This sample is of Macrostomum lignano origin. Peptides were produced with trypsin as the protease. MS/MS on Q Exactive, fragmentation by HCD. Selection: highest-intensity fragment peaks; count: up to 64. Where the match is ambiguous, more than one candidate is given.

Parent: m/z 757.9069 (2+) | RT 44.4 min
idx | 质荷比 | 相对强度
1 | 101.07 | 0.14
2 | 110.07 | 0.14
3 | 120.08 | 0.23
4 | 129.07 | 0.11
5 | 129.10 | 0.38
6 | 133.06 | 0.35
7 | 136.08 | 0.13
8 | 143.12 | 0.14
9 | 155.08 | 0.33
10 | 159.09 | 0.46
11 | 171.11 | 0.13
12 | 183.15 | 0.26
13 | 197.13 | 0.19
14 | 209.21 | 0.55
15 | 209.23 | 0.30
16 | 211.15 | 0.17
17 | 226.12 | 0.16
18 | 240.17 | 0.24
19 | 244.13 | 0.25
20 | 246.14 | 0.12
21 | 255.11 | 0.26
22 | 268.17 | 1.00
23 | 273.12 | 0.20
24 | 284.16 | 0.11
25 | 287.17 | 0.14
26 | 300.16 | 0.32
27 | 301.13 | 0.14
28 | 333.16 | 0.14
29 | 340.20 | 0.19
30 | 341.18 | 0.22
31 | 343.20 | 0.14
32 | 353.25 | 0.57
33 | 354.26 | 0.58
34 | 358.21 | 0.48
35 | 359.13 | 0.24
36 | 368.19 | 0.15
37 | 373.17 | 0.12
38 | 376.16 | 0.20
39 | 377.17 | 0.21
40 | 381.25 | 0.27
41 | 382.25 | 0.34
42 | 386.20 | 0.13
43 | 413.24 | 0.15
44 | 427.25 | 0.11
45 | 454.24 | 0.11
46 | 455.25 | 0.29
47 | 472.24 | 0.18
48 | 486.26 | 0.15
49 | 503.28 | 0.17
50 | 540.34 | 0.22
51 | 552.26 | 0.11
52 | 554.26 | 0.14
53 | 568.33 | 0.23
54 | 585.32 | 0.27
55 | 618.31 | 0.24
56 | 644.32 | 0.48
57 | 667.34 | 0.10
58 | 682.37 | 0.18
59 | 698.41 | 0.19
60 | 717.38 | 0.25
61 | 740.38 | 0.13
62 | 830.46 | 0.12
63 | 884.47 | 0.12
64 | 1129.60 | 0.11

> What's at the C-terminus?
Asparagine, written N.

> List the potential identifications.
AGSGLGELIVDKELN
Certainty: almost certain, 99%

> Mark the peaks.
101.07 a2, 129.07 b2, 133.06 y1, 246.14 y2, 255.11 b4-18, 273.12 b4, 358.21 a5, 368.19 b5-18, 386.20 b5, 486.26 y4-17, 503.28 y4, 554.26 b7-18, 618.31 y5, 667.34 b8-18, 717.38 y6, 830.46 y7, 1129.60 y10

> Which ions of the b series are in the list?
b2, b4 and b5.

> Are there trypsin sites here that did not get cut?
1, on the C-terminal side of K12.

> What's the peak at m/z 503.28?
You are looking at y4 at m/z 503.28, which corresponds to the last 4 residues (KELN), charge 1+.

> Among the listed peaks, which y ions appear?
y1, y2, y4, y5, y6, y7 and y10.